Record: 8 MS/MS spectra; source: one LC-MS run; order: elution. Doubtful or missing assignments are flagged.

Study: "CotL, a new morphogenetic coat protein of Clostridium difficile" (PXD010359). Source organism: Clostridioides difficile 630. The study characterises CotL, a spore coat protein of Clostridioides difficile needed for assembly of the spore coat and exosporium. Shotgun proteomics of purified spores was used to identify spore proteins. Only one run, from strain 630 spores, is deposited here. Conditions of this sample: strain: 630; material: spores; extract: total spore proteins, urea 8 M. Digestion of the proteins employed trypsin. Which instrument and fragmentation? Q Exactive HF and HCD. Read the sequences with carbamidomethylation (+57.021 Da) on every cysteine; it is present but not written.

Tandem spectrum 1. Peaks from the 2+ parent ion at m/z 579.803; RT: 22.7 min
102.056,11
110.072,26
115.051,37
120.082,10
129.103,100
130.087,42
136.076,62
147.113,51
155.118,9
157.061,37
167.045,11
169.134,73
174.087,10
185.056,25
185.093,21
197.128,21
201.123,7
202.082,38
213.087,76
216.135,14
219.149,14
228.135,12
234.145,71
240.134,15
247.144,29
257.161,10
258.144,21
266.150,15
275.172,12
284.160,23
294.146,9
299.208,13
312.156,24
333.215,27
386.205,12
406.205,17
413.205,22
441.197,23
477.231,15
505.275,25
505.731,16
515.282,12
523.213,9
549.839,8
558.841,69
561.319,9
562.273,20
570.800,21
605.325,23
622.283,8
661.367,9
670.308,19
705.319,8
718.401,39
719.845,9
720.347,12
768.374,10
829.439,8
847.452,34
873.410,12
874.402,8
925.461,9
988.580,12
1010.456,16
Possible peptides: {"[Delta:H(2)C(2)]-EGVEIKNESK": "60%", "anything else": "40%"}
Peak assignments: imm. E 102.056; y1-H2O+ 129.103; y1-NH3+ 130.087; y1+ 147.113; a2+ 185.093; b2+ 213.087; y2-H2O+ 216.135; y2+ 234.145; a3+ 284.160; b3-H2O+ 294.146; b3+ 312.156; a4+ 413.205; b4+ 441.197; y4+ 477.231; precursor-H2O++ 570.800; y5+ 605.325; y7-H2O+ 829.439; y7+ 847.452; b8+ 925.461

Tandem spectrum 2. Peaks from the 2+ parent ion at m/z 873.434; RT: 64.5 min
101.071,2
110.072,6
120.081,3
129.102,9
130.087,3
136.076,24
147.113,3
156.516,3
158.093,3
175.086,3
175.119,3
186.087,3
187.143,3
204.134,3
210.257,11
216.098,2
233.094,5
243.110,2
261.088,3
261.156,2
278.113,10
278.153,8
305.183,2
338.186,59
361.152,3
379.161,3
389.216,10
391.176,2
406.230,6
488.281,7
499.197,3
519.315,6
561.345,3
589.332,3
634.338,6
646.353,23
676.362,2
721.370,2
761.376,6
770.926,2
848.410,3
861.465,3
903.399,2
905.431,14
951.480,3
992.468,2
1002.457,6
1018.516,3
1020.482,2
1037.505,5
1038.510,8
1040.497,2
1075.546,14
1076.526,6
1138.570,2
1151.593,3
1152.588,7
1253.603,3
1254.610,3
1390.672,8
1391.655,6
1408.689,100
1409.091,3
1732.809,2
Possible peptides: {"YNTLNNYNIDLTTGK at M+2": "90%", "YNTLN[Deamidated]NYNIDLTTGK at M+1": "10%"}
Formula: C76H118N20O27 | Explained intensity: 19% | Residues the ladder does not order: Y1-N2, L4-N5, N6-Y7, N8-I9
Peak assignments (best match): y1-H2O+ 129.102; y1-NH3+ 130.087; imm. Y 136.076; y1+ 147.113; y2+ 204.134; b2-NH3+ 261.088; b2+ 278.113; y3+ 305.183; b3-H2O+ 361.152; b3+ 379.161; y4+ 406.230; y5+ 519.315; y6+ 634.338; y8+ 861.465; y10+ 1138.570

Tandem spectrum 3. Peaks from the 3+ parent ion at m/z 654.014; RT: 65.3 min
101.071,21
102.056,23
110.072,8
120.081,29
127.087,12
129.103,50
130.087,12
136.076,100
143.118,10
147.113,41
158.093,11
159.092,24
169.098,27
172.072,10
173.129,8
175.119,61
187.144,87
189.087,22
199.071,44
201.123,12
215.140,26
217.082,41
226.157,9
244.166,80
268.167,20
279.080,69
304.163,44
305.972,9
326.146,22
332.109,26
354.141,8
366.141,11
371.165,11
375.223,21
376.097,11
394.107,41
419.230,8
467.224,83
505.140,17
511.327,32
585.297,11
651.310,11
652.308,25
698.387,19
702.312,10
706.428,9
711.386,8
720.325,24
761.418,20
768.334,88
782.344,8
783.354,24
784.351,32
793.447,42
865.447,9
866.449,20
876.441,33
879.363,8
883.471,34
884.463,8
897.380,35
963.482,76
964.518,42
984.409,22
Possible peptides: {"TIQNQLNAISN[Deamidated]SYPAVPK at M+1": "90%"}
Formula: C86H139N23O29 | Explained intensity: 38% | Residues the ladder does not order: T1-I2, Q3-Q5, N7-A8, S12-Y13, P14-V16
Peak assignments: imm. Q 101.071; y1-H2O+ 129.103; y1-NH3+ 130.087; imm. Y 136.076; y1+ 147.113; a2+ 187.144; b2+ 215.140; y2-H2O+ 226.157; y2+ 244.166; PAV internal 268.167; y5+ 511.327; b5+ 585.297; b6+ 698.387; y7+ 761.418; b8-H2O+ 865.447; b8-NH3+ 866.449; y8+ 876.441; b8+ 883.471; y9+ 963.482

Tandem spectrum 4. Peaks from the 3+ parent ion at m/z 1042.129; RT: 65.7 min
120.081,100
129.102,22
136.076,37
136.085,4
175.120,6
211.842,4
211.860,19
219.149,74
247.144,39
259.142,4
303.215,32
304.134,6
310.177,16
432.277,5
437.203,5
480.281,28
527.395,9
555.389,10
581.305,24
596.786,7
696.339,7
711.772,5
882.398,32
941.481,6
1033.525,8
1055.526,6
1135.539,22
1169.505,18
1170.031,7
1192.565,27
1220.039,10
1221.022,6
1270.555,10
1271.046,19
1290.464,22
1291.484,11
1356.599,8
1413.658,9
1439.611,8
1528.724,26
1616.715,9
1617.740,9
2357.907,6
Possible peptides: {"VFSSYTTGGDYEAQ[Deamidated]GFGYGPGVGEDYDRK at M+1": "75%", "VFSSYTTGGDYEAQGFGYGPGVGEDYDRK at M+2": "15%"}
Peak assignments (best match): imm. F 120.081; y1-H2O+ 129.102; imm. Y 136.076; a2+ 219.149; b2+ 247.144; y2+ 303.215; y4+ 581.305; y11++ 596.786; y5+ 696.339; y7+ 882.398; y10+ 1135.539; y22++ 1169.505; y11+ 1192.565; y23++ 1220.039; y24++ 1270.555; y24++ iso1 1271.046; y15+ 1616.715

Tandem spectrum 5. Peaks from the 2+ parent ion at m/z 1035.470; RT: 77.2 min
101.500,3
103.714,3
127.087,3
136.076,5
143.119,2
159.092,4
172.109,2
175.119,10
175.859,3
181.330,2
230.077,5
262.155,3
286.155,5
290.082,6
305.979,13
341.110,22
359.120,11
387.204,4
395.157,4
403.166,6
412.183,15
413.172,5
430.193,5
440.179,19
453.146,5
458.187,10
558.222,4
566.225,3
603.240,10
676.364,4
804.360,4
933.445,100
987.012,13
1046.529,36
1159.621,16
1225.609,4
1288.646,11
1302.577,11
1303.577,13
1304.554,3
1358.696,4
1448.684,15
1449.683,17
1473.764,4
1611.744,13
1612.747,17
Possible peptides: {"EN[Deamidated]NVYCEILPCTASIER at M+1": "45%", "ENN[Deamidated]VYCEILPCTASIER at M+1": "40%"}
Peak assignments (best match): imm. Y 136.076; y1+ 175.119; N[Deamidated]N internal 230.077; y2-H2O+ 286.155; CE internal 290.082; b3-H2O+ 341.110; b3+ 359.120; CEI internal 403.166; a4+ 430.193; b4-H2O+ 440.179; YCE internal 453.146; b4+ 458.187; YCEI internal 566.225; b5-H2O+ 603.240; y6+ 676.364; y8+ 933.445; y9+ 1046.529; y10+ 1159.621; y11+ 1288.646; y12+ 1448.684; y12+ iso1 1449.683; y13+ 1611.744; y13+ iso1 1612.747

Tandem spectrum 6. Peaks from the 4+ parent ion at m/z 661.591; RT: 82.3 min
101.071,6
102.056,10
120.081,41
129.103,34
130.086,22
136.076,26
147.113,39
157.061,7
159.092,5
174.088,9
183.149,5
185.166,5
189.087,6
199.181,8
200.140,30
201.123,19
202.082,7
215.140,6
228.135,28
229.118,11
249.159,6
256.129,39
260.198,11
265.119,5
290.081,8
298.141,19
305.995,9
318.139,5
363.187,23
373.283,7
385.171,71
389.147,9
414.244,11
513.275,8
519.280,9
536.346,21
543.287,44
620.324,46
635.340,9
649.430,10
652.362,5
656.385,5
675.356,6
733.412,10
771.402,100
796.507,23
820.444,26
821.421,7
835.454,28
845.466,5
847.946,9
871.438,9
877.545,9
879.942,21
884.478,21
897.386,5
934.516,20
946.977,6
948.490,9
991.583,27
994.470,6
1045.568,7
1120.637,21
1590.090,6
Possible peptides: {"RGSIEIDIPKDHGFEQSLTGVSEK at M+1": "99%"}
Formula: C114H184N32O40 | Explained intensity: 49% | Residues the ladder does not order: R1-I4, P9-E15, G20-V21, S22-E23
Peak assignments: imm. Q 101.071; imm. E 102.056; imm. F 120.081; y1-H2O+ 129.103; y1-NH3+ 130.086; y1+ 147.113; SI internal 201.123; LT internal 215.140; ID internal 229.118; y3+ 363.187; b4+ 414.244; y5+ 519.280; b5+ 543.287; y6+ 620.324; b6+ 656.385; y7+ 733.412; b7+ 771.402; y8+ 820.444; y16-NH3++ 871.438; y16++ 879.942; b8+ 884.478; b17-NH3++ 946.977; y9+ 948.490

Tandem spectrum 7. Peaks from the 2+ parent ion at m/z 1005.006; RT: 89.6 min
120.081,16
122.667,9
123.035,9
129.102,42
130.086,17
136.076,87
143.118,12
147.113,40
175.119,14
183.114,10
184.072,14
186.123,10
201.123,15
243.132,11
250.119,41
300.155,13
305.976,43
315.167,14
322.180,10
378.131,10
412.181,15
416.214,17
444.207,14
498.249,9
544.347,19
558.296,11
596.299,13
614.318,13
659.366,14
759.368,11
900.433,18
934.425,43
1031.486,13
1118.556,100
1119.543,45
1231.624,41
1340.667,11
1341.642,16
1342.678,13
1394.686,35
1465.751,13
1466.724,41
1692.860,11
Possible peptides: {"GSGLEVAYILACDDAQVVK at M+1": "99%"}
Formula: C87H142N22O30S | Explained intensity: 59% | Residues the ladder does not order: G1-L4, L10-A11, C12-D13, A15-V18
Peak assignments: y1-H2O+ 129.102; y1-NH3+ 130.086; imm. Y 136.076; y1+ 147.113; b3-H2O+ 184.072; LE internal 243.132; GLE internal 300.155; b4+ 315.167; a5+ 416.214; b5+ 444.207; y5+ 544.347; b7-H2O+ 596.299; b7+ 614.318; y6+ 659.366; b8-H2O+ 759.368; y8+ 934.425; y10+ 1118.556; y11+ 1231.624; y12+ 1394.686; y13+ 1465.751

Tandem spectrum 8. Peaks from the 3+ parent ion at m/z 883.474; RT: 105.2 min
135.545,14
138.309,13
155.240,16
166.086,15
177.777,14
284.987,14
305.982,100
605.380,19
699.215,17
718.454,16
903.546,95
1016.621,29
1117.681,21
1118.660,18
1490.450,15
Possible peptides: {"VM[Oxidation]NTPNASSISVAELTIGQLFVLAR at M+1": "50%", "VM[Oxidation]NTPN[Deamidated]ASSISVAELTIGQLFVLAR": "5%", "VM[Oxidation]N[Deamidated]TPNASSISVAELTIGQLFVLAR": "5%", "anything else": "40%"}
Peak assignments (best match): y5+ 605.380; y8+ 903.546; y9+ 1016.621; y10+ 1117.681